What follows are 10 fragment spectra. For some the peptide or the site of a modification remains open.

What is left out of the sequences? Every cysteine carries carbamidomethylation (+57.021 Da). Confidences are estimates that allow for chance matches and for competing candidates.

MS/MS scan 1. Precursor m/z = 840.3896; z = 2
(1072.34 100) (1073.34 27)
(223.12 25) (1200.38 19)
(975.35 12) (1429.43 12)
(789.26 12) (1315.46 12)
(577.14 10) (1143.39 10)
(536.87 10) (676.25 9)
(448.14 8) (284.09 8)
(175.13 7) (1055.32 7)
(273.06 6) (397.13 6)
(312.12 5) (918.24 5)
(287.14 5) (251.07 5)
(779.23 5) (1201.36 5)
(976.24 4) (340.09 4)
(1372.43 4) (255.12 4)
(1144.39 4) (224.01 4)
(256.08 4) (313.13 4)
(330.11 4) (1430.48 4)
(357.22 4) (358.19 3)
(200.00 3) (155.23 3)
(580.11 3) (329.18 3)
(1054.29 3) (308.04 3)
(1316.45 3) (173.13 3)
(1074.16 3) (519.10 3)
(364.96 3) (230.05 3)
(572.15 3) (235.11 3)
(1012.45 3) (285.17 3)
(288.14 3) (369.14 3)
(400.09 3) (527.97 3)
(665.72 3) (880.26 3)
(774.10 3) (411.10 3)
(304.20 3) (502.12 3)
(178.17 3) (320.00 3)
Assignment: SYGGN[+0.9840]GAPGELVECLR
Estimated probability: 99%
Competing matches: none
Modifications: deamidation on N5; Bond coverage: 13 of 15
Peaks accounted for:
(1072.34 100) [y9] (1073.34 27) [y9 isotope]
(223.12 25) [a2] (1200.38 19) [y11]
(975.35 12) [y8] (1429.43 12) [y14]
(789.26 12) [y6] (1315.46 12) [y12]
(577.14 10) [y4] (1143.39 10) [y10]
(536.87 10) [b6 or y9²⁺] (676.25 9) [y5]
(448.14 8) [y3] (284.09 8) [n/a]
(175.13 7) [y1] (1055.32 7) [y9-NH3]
(273.06 6) [n/a] (397.13 6) [n/a]
(312.12 5) [n/a] (918.24 5) [y7]
(287.14 5) [n/a] (251.07 5) [b2]
(779.23 5) [n/a] (1201.36 5) [y11 isotope]
(976.24 4) [n/a] (340.09 4) [n/a]
(1372.43 4) [y13] (255.12 4) [n/a]
(1144.39 4) [y10 isotope] (224.01 4) [n/a]
(256.08 4) [n/a] (313.13 4) [n/a]
(330.11 4) [n/a] (1430.48 4) [y14 isotope]
(357.22 4) [n/a] (358.19 3) [n/a]
(200.00 3) [n/a] (155.23 3) [n/a]
(580.11 3) [a7] (329.18 3) [n/a]
(1054.29 3) [y9-H2O] (308.04 3) [b3]
(1316.45 3) [y12 isotope] (173.13 3) [n/a]
(1074.16 3) [n/a] (519.10 3) [b6-H2O]
(364.96 3) [b4] (230.05 3) [n/a]
(572.15 3) [y10²⁺] (235.11 3) [n/a]
(1012.45 3) [n/a] (285.17 3) [n/a]
(288.14 3) [n/a] (369.14 3) [n/a]
(400.09 3) [n/a] (527.97 3) [n/a]
(665.72 3) [n/a] (880.26 3) [n/a]
(774.10 3) [n/a] (411.10 3) [n/a]
(304.20 3) [n/a] (502.12 3) [n/a]
(178.17 3) [n/a] (320.00 3) [n/a]

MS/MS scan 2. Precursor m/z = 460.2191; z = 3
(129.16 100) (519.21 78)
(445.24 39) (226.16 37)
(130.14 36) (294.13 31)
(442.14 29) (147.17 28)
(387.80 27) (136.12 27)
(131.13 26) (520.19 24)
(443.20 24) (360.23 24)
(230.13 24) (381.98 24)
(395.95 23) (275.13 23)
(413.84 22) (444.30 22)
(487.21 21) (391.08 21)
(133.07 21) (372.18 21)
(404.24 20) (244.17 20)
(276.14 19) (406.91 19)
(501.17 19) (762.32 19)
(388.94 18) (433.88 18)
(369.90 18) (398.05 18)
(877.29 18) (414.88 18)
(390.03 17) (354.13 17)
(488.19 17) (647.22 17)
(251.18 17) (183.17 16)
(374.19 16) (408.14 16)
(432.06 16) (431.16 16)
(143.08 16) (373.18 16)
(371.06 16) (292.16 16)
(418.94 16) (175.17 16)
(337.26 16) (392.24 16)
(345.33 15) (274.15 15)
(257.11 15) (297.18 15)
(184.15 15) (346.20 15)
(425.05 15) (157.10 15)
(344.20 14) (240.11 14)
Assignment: LCNNN[+0.9840]DKPQFK
Estimated probability: 55%
Competing matches: LCN[+0.9840]NNDKPQFK (prob. 25%); LCNN[+0.9840]NDKPQFK (prob. 20%)
The site of the modification is ambiguous.
Peaks accounted for (top candidate):
(129.16 100) [y1-H2O] (519.21 78) [y4]
(445.24 39) [n/a] (226.16 37) [n/a]
(130.14 36) [n/a] (294.13 31) [y2]
(442.14 29) [n/a] (147.17 28) [y1]
(387.80 27) [n/a] (136.12 27) [n/a]
(131.13 26) [n/a] (520.19 24) [y4 isotope]
(443.20 24) [n/a] (360.23 24) [n/a]
(230.13 24) [n/a] (381.98 24) [y6²⁺]
(395.95 23) [n/a] (275.13 23) [n/a]
(413.84 22) [n/a] (444.30 22) [n/a]
(487.21 21) [n/a] (391.08 21) [n/a]
(133.07 21) [n/a] (372.18 21) [n/a]
(404.24 20) [n/a] (244.17 20) [n/a]
(276.14 19) [n/a] (406.91 19) [n/a]
(501.17 19) [n/a] (762.32 19) [y6]
(388.94 18) [n/a] (433.88 18) [n/a]
(369.90 18) [n/a] (398.05 18) [n/a]
(877.29 18) [y7] (414.88 18) [n/a]
(390.03 17) [n/a] (354.13 17) [n/a]
(488.19 17) [n/a] (647.22 17) [y5]
(251.18 17) [n/a] (183.17 16) [n/a]
(374.19 16) [n/a] (408.14 16) [n/a]
(432.06 16) [n/a] (431.16 16) [n/a]
(143.08 16) [n/a] (373.18 16) [n/a]
(371.06 16) [n/a] (292.16 16) [n/a]
(418.94 16) [n/a] (175.17 16) [n/a]
(337.26 16) [n/a] (392.24 16) [n/a]
(345.33 15) [n/a] (274.15 15) [b2]
(257.11 15) [n/a] (297.18 15) [n/a]
(184.15 15) [n/a] (346.20 15) [n/a]
(425.05 15) [n/a] (157.10 15) [n/a]
(344.20 14) [n/a] (240.11 14) [n/a]

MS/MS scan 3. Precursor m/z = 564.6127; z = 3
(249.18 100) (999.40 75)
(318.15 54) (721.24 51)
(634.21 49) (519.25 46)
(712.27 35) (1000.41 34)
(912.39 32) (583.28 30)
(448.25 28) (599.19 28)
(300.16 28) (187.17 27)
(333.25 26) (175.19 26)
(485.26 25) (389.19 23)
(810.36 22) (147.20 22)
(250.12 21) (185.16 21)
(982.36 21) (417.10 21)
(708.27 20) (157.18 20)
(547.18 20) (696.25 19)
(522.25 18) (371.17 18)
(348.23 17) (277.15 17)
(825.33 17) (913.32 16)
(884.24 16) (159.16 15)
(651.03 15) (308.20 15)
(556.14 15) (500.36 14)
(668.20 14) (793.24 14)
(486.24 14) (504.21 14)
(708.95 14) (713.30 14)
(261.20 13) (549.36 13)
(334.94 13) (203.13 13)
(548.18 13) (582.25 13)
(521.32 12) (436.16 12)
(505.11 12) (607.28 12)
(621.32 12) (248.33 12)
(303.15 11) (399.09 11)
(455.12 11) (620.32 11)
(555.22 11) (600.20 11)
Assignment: YLN[+0.9840]SDVSSIINHSNK
Estimated probability: 99%
Competing matches: none
Modifications: deamidation on N3; Bond coverage: 11 of 14
Peaks accounted for:
(249.18 100) [a2] (999.40 75) [y9]
(318.15 54) [n/a] (721.24 51) [n/a]
(634.21 49) [n/a] (519.25 46) [n/a]
(712.27 35) [y6] (1000.41 34) [y9 isotope]
(912.39 32) [y8] (583.28 30) [n/a]
(448.25 28) [n/a] (599.19 28) [y5]
(300.16 28) [y5²⁺] (187.17 27) [n/a]
(333.25 26) [n/a] (175.19 26) [n/a]
(485.26 25) [y4] (389.19 23) [n/a]
(810.36 22) [n/a] (147.20 22) [n/a]
(250.12 21) [n/a] (185.16 21) [n/a]
(982.36 21) [n/a] (417.10 21) [n/a]
(708.27 20) [y13²⁺] (157.18 20) [n/a]
(547.18 20) [b10²⁺] (696.25 19) [n/a]
(522.25 18) [n/a] (371.17 18) [n/a]
(348.23 17) [y3] (277.15 17) [b2]
(825.33 17) [y7] (913.32 16) [y8 isotope]
(884.24 16) [n/a] (159.16 15) [n/a]
(651.03 15) [y12²⁺] (308.20 15) [n/a]
(556.14 15) [n/a] (500.36 14) [y9²⁺]
(668.20 14) [n/a] (793.24 14) [n/a]
(486.24 14) [n/a] (504.21 14) [n/a]
(708.95 14) [n/a] (713.30 14) [y6 isotope]
(261.20 13) [y2] (549.36 13) [n/a]
(334.94 13) [n/a] (203.13 13) [n/a]
(548.18 13) [n/a] (582.25 13) [n/a]
(521.32 12) [n/a] (436.16 12) [n/a]
(505.11 12) [n/a] (607.28 12) [y11²⁺]
(621.32 12) [n/a] (248.33 12) [n/a]
(303.15 11) [n/a] (399.09 11) [n/a]
(455.12 11) [n/a] (620.32 11) [n/a]
(555.22 11) [n/a] (600.20 11) [y5 isotope]

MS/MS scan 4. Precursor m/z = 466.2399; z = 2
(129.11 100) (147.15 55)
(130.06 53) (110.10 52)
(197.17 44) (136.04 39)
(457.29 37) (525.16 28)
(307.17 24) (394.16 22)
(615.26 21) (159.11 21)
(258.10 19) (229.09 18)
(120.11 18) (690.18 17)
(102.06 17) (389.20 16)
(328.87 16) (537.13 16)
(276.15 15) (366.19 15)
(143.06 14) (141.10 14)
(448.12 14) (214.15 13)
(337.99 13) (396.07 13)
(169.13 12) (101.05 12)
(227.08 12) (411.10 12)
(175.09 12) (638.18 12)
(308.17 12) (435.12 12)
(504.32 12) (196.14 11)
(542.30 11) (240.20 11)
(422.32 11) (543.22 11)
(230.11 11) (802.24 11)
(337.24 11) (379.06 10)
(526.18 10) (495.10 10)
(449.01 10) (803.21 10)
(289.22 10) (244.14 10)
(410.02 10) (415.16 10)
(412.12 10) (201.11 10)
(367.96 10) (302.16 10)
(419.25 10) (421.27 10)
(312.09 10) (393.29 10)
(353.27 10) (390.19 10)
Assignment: EAINN[+0.9840]IEK
Estimated probability: 90%
Competing matches: EAIN[+0.9840]NIEK (prob. 10%)
The site of the modification is ambiguous.
Modifications: deamidation on N5; Bond coverage: 6 of 7
Peaks accounted for (top candidate):
(129.11 100) [y1-H2O] (147.15 55) [y1]
(130.06 53) [n/a] (110.10 52) [n/a]
(197.17 44) [n/a] (136.04 39) [n/a]
(457.29 37) [precursor-H2O²⁺] (525.16 28) [b5-H2O]
(307.17 24) [n/a] (394.16 22) [n/a]
(615.26 21) [n/a] (159.11 21) [n/a]
(258.10 19) [y2-H2O] (229.09 18) [n/a]
(120.11 18) [n/a] (690.18 17) [n/a]
(102.06 17) [a1] (389.20 16) [y3]
(328.87 16) [n/a] (537.13 16) [n/a]
(276.15 15) [y2] (366.19 15) [n/a]
(143.06 14) [n/a] (141.10 14) [n/a]
(448.12 14) [n/a] (214.15 13) [n/a]
(337.99 13) [n/a] (396.07 13) [n/a]
(169.13 12) [n/a] (101.05 12) [n/a]
(227.08 12) [n/a] (411.10 12) [b4-NH3]
(175.09 12) [n/a] (638.18 12) [n/a]
(308.17 12) [n/a] (435.12 12) [n/a]
(504.32 12) [y4] (196.14 11) [n/a]
(542.30 11) [n/a] (240.20 11) [n/a]
(422.32 11) [n/a] (543.22 11) [n/a]
(230.11 11) [n/a] (802.24 11) [y7]
(337.24 11) [n/a] (379.06 10) [n/a]
(526.18 10) [n/a] (495.10 10) [n/a]
(449.01 10) [n/a] (803.21 10) [n/a]
(289.22 10) [n/a] (244.14 10) [n/a]
(410.02 10) [n/a] (415.16 10) [n/a]
(412.12 10) [n/a] (201.11 10) [b2]
(367.96 10) [n/a] (302.16 10) [n/a]
(419.25 10) [n/a] (421.27 10) [n/a]
(312.09 10) [n/a] (393.29 10) [n/a]
(353.27 10) [n/a] (390.19 10) [n/a]

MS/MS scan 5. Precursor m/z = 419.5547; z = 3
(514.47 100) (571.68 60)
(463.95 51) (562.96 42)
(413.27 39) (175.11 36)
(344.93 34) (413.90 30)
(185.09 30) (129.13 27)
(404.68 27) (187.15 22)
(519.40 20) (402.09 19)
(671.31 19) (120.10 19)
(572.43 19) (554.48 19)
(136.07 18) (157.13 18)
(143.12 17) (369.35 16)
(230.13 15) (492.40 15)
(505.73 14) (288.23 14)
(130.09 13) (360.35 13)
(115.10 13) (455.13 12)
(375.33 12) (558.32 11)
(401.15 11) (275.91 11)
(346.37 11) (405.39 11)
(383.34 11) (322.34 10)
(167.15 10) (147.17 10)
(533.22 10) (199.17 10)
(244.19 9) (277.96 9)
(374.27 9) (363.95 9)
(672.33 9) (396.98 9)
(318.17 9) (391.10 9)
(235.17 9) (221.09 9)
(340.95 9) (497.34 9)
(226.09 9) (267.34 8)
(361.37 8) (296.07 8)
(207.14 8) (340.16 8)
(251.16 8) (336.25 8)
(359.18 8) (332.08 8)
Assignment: NN[+0.9840]TTHIRPFR
Estimated probability: 65%
Competing matches: N[+0.9840]NTTHIRPFR (prob. 35%)
The site of the modification is ambiguous.
Peaks accounted for (top candidate):
(514.47 100) [y8²⁺] (571.68 60) [y9²⁺]
(463.95 51) [y7²⁺] (562.96 42) [n/a]
(413.27 39) [y6²⁺] (175.11 36) [y1]
(344.93 34) [y5²⁺] (413.90 30) [n/a]
(185.09 30) [n/a] (129.13 27) [n/a]
(404.68 27) [n/a] (187.15 22) [n/a]
(519.40 20) [n/a] (402.09 19) [n/a]
(671.31 19) [n/a] (120.10 19) [F immonium]
(572.43 19) [n/a] (554.48 19) [n/a]
(136.07 18) [n/a] (157.13 18) [n/a]
(143.12 17) [n/a] (369.35 16) [n/a]
(230.13 15) [b2] (492.40 15) [n/a]
(505.73 14) [n/a] (288.23 14) [n/a]
(130.09 13) [n/a] (360.35 13) [n/a]
(115.10 13) [n/a] (455.13 12) [n/a]
(375.33 12) [n/a] (558.32 11) [n/a]
(401.15 11) [n/a] (275.91 11) [n/a]
(346.37 11) [n/a] (405.39 11) [n/a]
(383.34 11) [n/a] (322.34 10) [y2]
(167.15 10) [n/a] (147.17 10) [n/a]
(533.22 10) [n/a] (199.17 10) [n/a]
(244.19 9) [n/a] (277.96 9) [n/a]
(374.27 9) [n/a] (363.95 9) [n/a]
(672.33 9) [n/a] (396.98 9) [n/a]
(318.17 9) [n/a] (391.10 9) [n/a]
(235.17 9) [n/a] (221.09 9) [n/a]
(340.95 9) [n/a] (497.34 9) [n/a]
(226.09 9) [n/a] (267.34 8) [n/a]
(361.37 8) [n/a] (296.07 8) [n/a]
(207.14 8) [n/a] (340.16 8) [n/a]
(251.16 8) [n/a] (336.25 8) [n/a]
(359.18 8) [n/a] (332.08 8) [n/a]

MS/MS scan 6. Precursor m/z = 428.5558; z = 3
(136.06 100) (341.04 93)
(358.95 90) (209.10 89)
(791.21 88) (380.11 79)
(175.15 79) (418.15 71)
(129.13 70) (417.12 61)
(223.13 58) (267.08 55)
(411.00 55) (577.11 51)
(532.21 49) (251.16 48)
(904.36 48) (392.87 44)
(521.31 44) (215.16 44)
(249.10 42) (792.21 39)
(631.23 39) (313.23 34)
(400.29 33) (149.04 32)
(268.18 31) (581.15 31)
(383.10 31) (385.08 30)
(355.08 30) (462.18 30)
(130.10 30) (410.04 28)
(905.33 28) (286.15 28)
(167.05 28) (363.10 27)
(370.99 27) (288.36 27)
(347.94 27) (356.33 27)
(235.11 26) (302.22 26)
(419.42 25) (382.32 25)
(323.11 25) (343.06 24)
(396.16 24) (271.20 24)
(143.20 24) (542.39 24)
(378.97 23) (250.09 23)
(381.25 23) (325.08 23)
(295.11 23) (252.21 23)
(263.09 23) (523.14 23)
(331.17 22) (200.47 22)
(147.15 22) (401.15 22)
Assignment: LEHICVDNKR
Estimated probability: 99%
Competing matches: none
Modifications: only the fixed ones; Bond coverage: 7 of 9
Peaks accounted for:
(136.06 100) [n/a] (341.04 93) [n/a]
(358.95 90) [n/a] (209.10 89) [n/a]
(791.21 88) [y6] (380.11 79) [b3]
(175.15 79) [y1] (418.15 71) [n/a]
(129.13 70) [n/a] (417.12 61) [y3]
(223.13 58) [n/a] (267.08 55) [n/a]
(411.00 55) [n/a] (577.11 51) [n/a]
(532.21 49) [y4] (251.16 48) [n/a]
(904.36 48) [y7] (392.87 44) [n/a]
(521.31 44) [y8²⁺] (215.16 44) [n/a]
(249.10 42) [n/a] (792.21 39) [y6 isotope]
(631.23 39) [y5] (313.23 34) [n/a]
(400.29 33) [n/a] (149.04 32) [n/a]
(268.18 31) [n/a] (581.15 31) [n/a]
(383.10 31) [n/a] (385.08 30) [n/a]
(355.08 30) [n/a] (462.18 30) [n/a]
(130.10 30) [n/a] (410.04 28) [n/a]
(905.33 28) [y7 isotope] (286.15 28) [n/a]
(167.05 28) [n/a] (363.10 27) [n/a]
(370.99 27) [n/a] (288.36 27) [n/a]
(347.94 27) [y8³⁺] (356.33 27) [n/a]
(235.11 26) [n/a] (302.22 26) [y7³⁺]
(419.42 25) [n/a] (382.32 25) [n/a]
(323.11 25) [n/a] (343.06 24) [n/a]
(396.16 24) [y6²⁺] (271.20 24) [n/a]
(143.20 24) [n/a] (542.39 24) [n/a]
(378.97 23) [n/a] (250.09 23) [n/a]
(381.25 23) [b3 isotope] (325.08 23) [n/a]
(295.11 23) [n/a] (252.21 23) [n/a]
(263.09 23) [n/a] (523.14 23) [n/a]
(331.17 22) [n/a] (200.47 22) [n/a]
(147.15 22) [n/a] (401.15 22) [n/a]

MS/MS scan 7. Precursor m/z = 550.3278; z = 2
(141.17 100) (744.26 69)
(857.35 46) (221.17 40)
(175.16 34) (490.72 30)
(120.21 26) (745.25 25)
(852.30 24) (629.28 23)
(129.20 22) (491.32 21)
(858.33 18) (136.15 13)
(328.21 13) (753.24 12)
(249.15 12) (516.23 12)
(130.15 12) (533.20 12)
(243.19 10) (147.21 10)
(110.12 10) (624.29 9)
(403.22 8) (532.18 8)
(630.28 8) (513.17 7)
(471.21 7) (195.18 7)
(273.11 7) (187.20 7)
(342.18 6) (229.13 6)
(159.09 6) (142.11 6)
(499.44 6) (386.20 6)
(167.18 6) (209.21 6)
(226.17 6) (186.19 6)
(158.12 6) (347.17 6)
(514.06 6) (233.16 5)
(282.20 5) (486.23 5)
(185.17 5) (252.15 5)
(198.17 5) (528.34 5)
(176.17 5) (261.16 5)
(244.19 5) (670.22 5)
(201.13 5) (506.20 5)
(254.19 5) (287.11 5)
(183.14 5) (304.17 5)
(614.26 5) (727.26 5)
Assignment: KINN[+0.9840]LIN[+0.9840]IR
Estimated probability: 90%
Competing matches: KIN[+0.9840]NLIN[+0.9840]IR (prob. 10%)
The site of the modification is ambiguous.
Modifications: deamidation on N4 and deamidation on N7; Bond coverage: 5 of 8
Peaks accounted for (top candidate):
(141.17 100) [n/a] (744.26 69) [y6]
(857.35 46) [n/a] (221.17 40) [n/a]
(175.16 34) [y1] (490.72 30) [n/a]
(120.21 26) [n/a] (745.25 25) [y6 isotope]
(852.30 24) [n/a] (629.28 23) [y5]
(129.20 22) [n/a] (491.32 21) [n/a]
(858.33 18) [n/a] (136.15 13) [n/a]
(328.21 13) [a3] (753.24 12) [n/a]
(249.15 12) [n/a] (516.23 12) [y4]
(130.15 12) [n/a] (533.20 12) [n/a]
(243.19 10) [n/a] (147.21 10) [n/a]
(110.12 10) [n/a] (624.29 9) [n/a]
(403.22 8) [y3] (532.18 8) [n/a]
(630.28 8) [y5 isotope] (513.17 7) [n/a]
(471.21 7) [b4] (195.18 7) [n/a]
(273.11 7) [n/a] (187.20 7) [n/a]
(342.18 6) [n/a] (229.13 6) [n/a]
(159.09 6) [n/a] (142.11 6) [n/a]
(499.44 6) [n/a] (386.20 6) [y3-NH3]
(167.18 6) [n/a] (209.21 6) [n/a]
(226.17 6) [n/a] (186.19 6) [n/a]
(158.12 6) [n/a] (347.17 6) [n/a]
(514.06 6) [n/a] (233.16 5) [n/a]
(282.20 5) [n/a] (486.23 5) [n/a]
(185.17 5) [n/a] (252.15 5) [n/a]
(198.17 5) [n/a] (528.34 5) [n/a]
(176.17 5) [n/a] (261.16 5) [n/a]
(244.19 5) [n/a] (670.22 5) [n/a]
(201.13 5) [n/a] (506.20 5) [n/a]
(254.19 5) [n/a] (287.11 5) [n/a]
(183.14 5) [n/a] (304.17 5) [n/a]
(614.26 5) [n/a] (727.26 5) [y6-NH3]

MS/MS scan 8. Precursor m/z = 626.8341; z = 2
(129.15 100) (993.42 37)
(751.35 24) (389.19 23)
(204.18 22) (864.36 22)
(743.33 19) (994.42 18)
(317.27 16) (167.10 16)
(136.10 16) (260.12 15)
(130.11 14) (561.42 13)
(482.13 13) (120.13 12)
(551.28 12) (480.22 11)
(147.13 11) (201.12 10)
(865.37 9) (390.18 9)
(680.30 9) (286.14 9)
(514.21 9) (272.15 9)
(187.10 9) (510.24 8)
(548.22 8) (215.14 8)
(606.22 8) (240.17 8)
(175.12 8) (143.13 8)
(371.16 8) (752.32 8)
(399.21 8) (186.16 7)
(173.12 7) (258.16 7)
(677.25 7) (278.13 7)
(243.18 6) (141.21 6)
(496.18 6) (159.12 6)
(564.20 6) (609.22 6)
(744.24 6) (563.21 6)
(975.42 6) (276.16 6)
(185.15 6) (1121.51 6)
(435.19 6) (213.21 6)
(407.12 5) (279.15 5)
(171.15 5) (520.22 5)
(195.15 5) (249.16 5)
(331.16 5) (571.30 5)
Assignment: MKEIAQ[+0.9840]SFLGK
Estimated probability: 99%
Competing matches: none
Modifications: deamidation on Q6; Bond coverage: 9 of 10; Protein match: Endoplasmic reticulum chaperone BIP (BIP, A0A509AJG0); Residues: 151-161; Organism: Plasmodium berghei
Peaks accounted for:
(129.15 100) [y1-H2O] (993.42 37) [y9]
(751.35 24) [y7] (389.19 23) [b3]
(204.18 22) [y2] (864.36 22) [y8]
(743.33 19) [n/a] (994.42 18) [y9 isotope]
(317.27 16) [y3] (167.10 16) [n/a]
(136.10 16) [n/a] (260.12 15) [b2]
(130.11 14) [n/a] (561.42 13) [y10²⁺]
(482.13 13) [n/a] (120.13 12) [F immonium]
(551.28 12) [y5] (480.22 11) [n/a]
(147.13 11) [y1] (201.12 10) [n/a]
(865.37 9) [y8 isotope] (390.18 9) [n/a]
(680.30 9) [y6] (286.14 9) [n/a]
(514.21 9) [n/a] (272.15 9) [n/a]
(187.10 9) [y2-NH3] (510.24 8) [n/a]
(548.22 8) [n/a] (215.14 8) [n/a]
(606.22 8) [n/a] (240.17 8) [n/a]
(175.12 8) [n/a] (143.13 8) [n/a]
(371.16 8) [b3-H2O] (752.32 8) [y7 isotope]
(399.21 8) [n/a] (186.16 7) [y2-H2O]
(173.12 7) [n/a] (258.16 7) [n/a]
(677.25 7) [n/a] (278.13 7) [n/a]
(243.18 6) [b2-NH3] (141.21 6) [n/a]
(496.18 6) [n/a] (159.12 6) [n/a]
(564.20 6) [n/a] (609.22 6) [n/a]
(744.24 6) [n/a] (563.21 6) [n/a]
(975.42 6) [y9-H2O] (276.16 6) [y5²⁺]
(185.15 6) [n/a] (1121.51 6) [y10]
(435.19 6) [n/a] (213.21 6) [n/a]
(407.12 5) [n/a] (279.15 5) [n/a]
(171.15 5) [n/a] (520.22 5) [n/a]
(195.15 5) [n/a] (249.16 5) [n/a]
(331.16 5) [n/a] (571.30 5) [n/a]

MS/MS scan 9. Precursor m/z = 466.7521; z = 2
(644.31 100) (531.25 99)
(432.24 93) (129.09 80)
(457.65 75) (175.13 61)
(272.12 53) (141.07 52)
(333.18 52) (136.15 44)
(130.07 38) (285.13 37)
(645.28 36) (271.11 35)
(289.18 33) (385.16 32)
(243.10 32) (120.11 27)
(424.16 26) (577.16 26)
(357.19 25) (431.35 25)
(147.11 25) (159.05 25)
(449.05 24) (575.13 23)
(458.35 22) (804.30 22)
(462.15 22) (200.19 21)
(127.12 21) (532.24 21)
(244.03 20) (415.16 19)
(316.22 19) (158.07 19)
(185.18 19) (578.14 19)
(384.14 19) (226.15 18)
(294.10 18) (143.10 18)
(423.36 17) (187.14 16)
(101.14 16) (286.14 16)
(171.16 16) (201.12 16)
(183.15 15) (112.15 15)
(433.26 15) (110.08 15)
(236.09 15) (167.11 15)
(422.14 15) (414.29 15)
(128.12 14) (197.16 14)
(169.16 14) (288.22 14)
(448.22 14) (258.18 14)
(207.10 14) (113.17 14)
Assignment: QCIVVGTR
Estimated probability: 99%
Competing matches: none
Modifications: only the fixed ones; Bond coverage: 6 of 7
Peaks accounted for:
(644.31 100) [y6] (531.25 99) [y5]
(432.24 93) [y4] (129.09 80) [n/a]
(457.65 75) [precursor-H2O²⁺] (175.13 61) [y1]
(272.12 53) [b2-NH3] (141.07 52) [n/a]
(333.18 52) [y3] (136.15 44) [n/a]
(130.07 38) [n/a] (285.13 37) [n/a]
(645.28 36) [y6 isotope] (271.11 35) [b2-H2O]
(289.18 33) [b2] (385.16 32) [b3-NH3]
(243.10 32) [n/a] (120.11 27) [n/a]
(424.16 26) [n/a] (577.16 26) [n/a]
(357.19 25) [n/a] (431.35 25) [n/a]
(147.11 25) [n/a] (159.05 25) [n/a]
(449.05 24) [n/a] (575.13 23) [n/a]
(458.35 22) [n/a] (804.30 22) [y7]
(462.15 22) [n/a] (200.19 21) [n/a]
(127.12 21) [n/a] (532.24 21) [y5 isotope]
(244.03 20) [n/a] (415.16 19) [n/a]
(316.22 19) [n/a] (158.07 19) [y1-NH3]
(185.18 19) [n/a] (578.14 19) [n/a]
(384.14 19) [b3-H2O] (226.15 18) [n/a]
(294.10 18) [n/a] (143.10 18) [n/a]
(423.36 17) [n/a] (187.14 16) [n/a]
(101.14 16) [a1] (286.14 16) [n/a]
(171.16 16) [n/a] (201.12 16) [n/a]
(183.15 15) [n/a] (112.15 15) [n/a]
(433.26 15) [y4 isotope] (110.08 15) [n/a]
(236.09 15) [n/a] (167.11 15) [n/a]
(422.14 15) [n/a] (414.29 15) [n/a]
(128.12 14) [n/a] (197.16 14) [n/a]
(169.16 14) [n/a] (288.22 14) [n/a]
(448.22 14) [n/a] (258.18 14) [y2-H2O]
(207.10 14) [n/a] (113.17 14) [n/a]

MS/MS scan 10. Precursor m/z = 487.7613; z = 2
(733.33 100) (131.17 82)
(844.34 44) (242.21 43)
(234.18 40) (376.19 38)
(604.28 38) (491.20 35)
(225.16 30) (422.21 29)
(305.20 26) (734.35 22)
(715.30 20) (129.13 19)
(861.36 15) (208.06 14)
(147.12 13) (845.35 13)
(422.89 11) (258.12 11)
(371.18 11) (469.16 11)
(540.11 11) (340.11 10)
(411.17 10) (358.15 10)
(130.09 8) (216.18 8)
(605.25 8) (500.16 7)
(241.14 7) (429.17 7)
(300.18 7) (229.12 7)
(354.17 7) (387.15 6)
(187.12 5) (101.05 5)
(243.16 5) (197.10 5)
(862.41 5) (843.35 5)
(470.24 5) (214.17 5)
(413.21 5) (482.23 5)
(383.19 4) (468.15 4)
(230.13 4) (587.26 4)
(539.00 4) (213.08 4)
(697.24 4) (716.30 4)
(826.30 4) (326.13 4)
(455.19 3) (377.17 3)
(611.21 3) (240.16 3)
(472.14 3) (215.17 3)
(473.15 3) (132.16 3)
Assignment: LQQ[+0.9840]ESLQK
Estimated probability: 65%
Competing matches: QLQ[+0.9840]ESLQK (prob. 10%); anything else (prob. 25%)
The order of two neighbouring residues is in doubt.
Peaks accounted for (top candidate):
(733.33 100) [y6] (131.17 82) [n/a]
(844.34 44) [y7-NH3] (242.21 43) [b2]
(234.18 40) [n/a] (376.19 38) [n/a]
(604.28 38) [y5] (491.20 35) [n/a]
(225.16 30) [b2-NH3] (422.21 29) [y7-H2O²⁺]
(305.20 26) [n/a] (734.35 22) [y6 isotope]
(715.30 20) [y6-H2O] (129.13 19) [y1-H2O]
(861.36 15) [y7] (208.06 14) [n/a]
(147.12 13) [y1] (845.35 13) [y7-NH3 isotope]
(422.89 11) [n/a] (258.12 11) [y2-NH3]
(371.18 11) [b3] (469.16 11) [n/a]
(540.11 11) [n/a] (340.11 10) [n/a]
(411.17 10) [n/a] (358.15 10) [y6-H2O²⁺]
(130.09 8) [n/a] (216.18 8) [n/a]
(605.25 8) [y5 isotope] (500.16 7) [b4]
(241.14 7) [n/a] (429.17 7) [n/a]
(300.18 7) [n/a] (229.12 7) [n/a]
(354.17 7) [b3-NH3] (387.15 6) [n/a]
(187.12 5) [n/a] (101.05 5) [n/a]
(243.16 5) [n/a] (197.10 5) [n/a]
(862.41 5) [y7 isotope] (843.35 5) [y7-H2O]
(470.24 5) [n/a] (214.17 5) [a2]
(413.21 5) [n/a] (482.23 5) [b4-H2O]
(383.19 4) [n/a] (468.15 4) [n/a]
(230.13 4) [n/a] (587.26 4) [n/a]
(539.00 4) [n/a] (213.08 4) [n/a]
(697.24 4) [n/a] (716.30 4) [n/a]
(826.30 4) [n/a] (326.13 4) [n/a]
(455.19 3) [n/a] (377.17 3) [n/a]
(611.21 3) [n/a] (240.16 3) [n/a]
(472.14 3) [n/a] (215.17 3) [n/a]
(473.15 3) [n/a] (132.16 3) [n/a]

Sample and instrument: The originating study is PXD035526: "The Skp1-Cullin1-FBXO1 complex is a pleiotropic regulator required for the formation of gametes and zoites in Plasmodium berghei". The sample was taken from Plasmodium berghei anka. Low-resolution MS/MS; allow 0.5 m/z on fragment masses.